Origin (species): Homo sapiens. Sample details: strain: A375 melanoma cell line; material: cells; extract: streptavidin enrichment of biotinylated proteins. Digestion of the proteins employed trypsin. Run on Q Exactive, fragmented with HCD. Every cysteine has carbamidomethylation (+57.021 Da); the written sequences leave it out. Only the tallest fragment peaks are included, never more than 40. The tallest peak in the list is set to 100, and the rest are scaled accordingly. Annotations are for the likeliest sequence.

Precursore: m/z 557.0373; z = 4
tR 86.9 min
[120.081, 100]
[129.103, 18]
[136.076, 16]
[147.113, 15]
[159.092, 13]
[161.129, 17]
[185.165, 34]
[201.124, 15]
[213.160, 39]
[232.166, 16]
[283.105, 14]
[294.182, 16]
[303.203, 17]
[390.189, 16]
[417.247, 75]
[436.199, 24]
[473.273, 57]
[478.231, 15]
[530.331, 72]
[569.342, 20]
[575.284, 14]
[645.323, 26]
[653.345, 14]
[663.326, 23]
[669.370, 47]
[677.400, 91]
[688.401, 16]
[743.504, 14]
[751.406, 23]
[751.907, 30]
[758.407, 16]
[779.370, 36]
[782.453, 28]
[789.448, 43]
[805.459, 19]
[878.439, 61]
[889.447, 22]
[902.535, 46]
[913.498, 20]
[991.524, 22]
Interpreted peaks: nothing assigned
ID: no confident match
Precursor neutral mass: 2224.120 Da